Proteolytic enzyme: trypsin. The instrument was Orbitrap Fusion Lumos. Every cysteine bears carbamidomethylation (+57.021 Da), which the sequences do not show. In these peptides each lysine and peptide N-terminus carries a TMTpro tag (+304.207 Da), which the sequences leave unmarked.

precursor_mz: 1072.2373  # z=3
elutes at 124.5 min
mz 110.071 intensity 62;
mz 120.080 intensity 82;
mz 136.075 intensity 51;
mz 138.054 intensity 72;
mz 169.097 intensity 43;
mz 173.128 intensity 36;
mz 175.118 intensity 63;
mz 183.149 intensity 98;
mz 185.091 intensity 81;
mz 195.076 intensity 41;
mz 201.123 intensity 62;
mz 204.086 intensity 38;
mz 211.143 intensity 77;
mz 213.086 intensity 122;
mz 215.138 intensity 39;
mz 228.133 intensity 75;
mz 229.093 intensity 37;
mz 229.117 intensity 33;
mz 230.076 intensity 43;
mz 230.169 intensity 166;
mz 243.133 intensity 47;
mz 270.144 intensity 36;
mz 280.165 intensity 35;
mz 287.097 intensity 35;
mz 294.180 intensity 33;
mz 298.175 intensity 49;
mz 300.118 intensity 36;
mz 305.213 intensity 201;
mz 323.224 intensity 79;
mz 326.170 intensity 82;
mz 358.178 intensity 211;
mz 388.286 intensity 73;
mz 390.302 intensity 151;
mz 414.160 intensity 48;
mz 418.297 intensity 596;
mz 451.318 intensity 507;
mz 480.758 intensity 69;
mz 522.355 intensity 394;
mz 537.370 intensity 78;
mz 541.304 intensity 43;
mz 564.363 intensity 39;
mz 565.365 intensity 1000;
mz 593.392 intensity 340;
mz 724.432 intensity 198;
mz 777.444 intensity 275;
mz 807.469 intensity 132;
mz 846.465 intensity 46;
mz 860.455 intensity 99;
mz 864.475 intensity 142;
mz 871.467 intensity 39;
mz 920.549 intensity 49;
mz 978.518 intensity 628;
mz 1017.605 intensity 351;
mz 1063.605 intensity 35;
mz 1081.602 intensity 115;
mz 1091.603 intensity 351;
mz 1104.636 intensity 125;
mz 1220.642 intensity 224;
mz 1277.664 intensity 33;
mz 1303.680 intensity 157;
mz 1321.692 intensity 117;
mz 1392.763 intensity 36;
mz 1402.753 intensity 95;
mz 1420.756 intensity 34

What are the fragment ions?
451.318 is y1+ | 522.355 is y2+ | 593.392 is y3+ | 724.432 is y4+ | 871.467 is y5+ | 1081.602 is y7+ | 541.304 is y7++ | 418.297 is b1+ | 565.365 is b2+ | 777.444 is b4+ | 864.475 is b5+ | 978.518 is b6+ | 1091.603 is b7+ | 1220.642 is b8+ | 1321.692 is b9+ | 1420.756 is b10+ | 807.469 is y5-CH4SO+ | 920.549 is y6-CH4SO+ | 1017.605 is y7-CH4SO+ | 1104.636 is y8-CH4SO+ | 846.465 is b5-H2O+ | 1303.680 is b9-H2O+ | 1402.753 is b10-H2O+ | 390.302 is a1+ | 537.370 is a2+ | 1063.605 is a7+ | 1392.763 is a10+ | 173.128 is internal TV-CO | 183.149 is internal PL-CO | 185.091 is internal SP | 201.123 is internal TV | 211.143 is internal PL | 213.086 is internal PD | 215.138 is internal LE-CO | 228.133 is internal NL | 229.093 is internal NN | 230.076 is internal ND | 243.133 is internal LE | 280.165 is internal LSP-H2O | 287.097 is internal NDG | 298.175 is internal LSP | 300.118 is internal PDS | 358.178 is internal PLM(ox) | 414.160 is internal PDSN | 120.080 is F immonium | 305.213 is tag ion

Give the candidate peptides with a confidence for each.
LFPDSNLETVLNNDGLSPLM(ox)MAAK (0.98)

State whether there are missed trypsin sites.
Zero missed sites.

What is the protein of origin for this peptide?
Transient receptor potential cation channel subfamily V member 4 (Trpv4, Q9EPK8), residues 356 to 379.

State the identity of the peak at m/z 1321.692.
m/z 1321.692 = b9+; the first 9 residues (LFPDSNLET), charge 1+.

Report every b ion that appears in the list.
b1, b2, b4, b5, b6, b7, b8, b9 and b10.